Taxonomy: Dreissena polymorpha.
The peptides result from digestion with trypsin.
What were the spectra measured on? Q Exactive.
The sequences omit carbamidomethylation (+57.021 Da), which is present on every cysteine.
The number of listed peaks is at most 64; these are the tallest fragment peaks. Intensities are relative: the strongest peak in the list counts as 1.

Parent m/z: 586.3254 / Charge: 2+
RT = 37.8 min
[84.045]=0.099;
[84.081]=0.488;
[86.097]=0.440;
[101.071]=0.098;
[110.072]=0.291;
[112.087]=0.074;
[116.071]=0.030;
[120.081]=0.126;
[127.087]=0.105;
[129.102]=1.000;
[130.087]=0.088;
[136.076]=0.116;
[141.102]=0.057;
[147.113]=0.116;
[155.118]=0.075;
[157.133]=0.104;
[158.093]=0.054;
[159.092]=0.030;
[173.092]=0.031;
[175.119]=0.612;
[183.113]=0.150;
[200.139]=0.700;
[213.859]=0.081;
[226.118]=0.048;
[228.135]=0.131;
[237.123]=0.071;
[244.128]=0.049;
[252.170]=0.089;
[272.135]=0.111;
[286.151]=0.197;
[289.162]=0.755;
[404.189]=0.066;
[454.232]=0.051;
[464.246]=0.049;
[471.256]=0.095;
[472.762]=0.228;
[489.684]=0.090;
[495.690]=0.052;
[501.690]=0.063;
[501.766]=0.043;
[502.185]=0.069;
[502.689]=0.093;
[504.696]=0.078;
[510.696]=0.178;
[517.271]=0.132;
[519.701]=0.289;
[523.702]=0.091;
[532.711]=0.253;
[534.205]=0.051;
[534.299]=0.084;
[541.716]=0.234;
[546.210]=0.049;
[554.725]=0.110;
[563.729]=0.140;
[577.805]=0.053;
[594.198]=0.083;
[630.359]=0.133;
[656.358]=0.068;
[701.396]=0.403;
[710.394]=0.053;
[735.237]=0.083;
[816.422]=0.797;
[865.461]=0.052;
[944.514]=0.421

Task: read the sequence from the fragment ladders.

Neutral mass 1170.636 Da (precursor m/z 586.3254, 2+).

Beginning at water plus a proton (19.018), read the y ions from the C-terminus:
y1 175.119: +156.101 = R
y2 289.162: +114.043 = N
y3 404.189: +115.027 = D
y4 517.271: +113.082 = L/I
y5 630.359: +113.088 = L/I
y6 701.396: +71.037 = A
y7 816.422: +115.026 = D
y8 944.514: +128.092 = K
What remains between the final y ion and the whole peptide (MH+)? 227.13 = a gap that could be A + R, or L/I + N, or Q + V

Reading the b ions from the N-terminus, with a proton (1.007) as the start:
b2 228.135: +227.128 = a gap that could be A + R, or L/I + N, or Q + V
b4 471.256: +243.121 = a gap that could be D + K, or R + S

These steps get as far as {227.128}KDALLDNR, leaving the gaps open. L stands for leucine or isoleucine, which have the same mass.

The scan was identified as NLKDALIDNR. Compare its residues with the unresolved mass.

The gap of 227.128 is NL, calculated 227.127.
Peptide mass: 1170.636 Da (calculated).

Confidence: very strong
Annotated peaks:
175.119 y1
289.162 y2
404.189 y3
517.271 y4
630.359 y5
701.396 y6
816.422 y7
944.514 y8
472.762 y8 2+
228.135 b2
471.256 b4
158.093 y1-NH3
272.135 y2-NH3
464.246 y8-NH3 2+
454.232 b4-NH3
200.139 a2
244.128 int(KD)
84.081 K-NH3 immonium
86.097 L/I immonium
112.087 R-NH3 immonium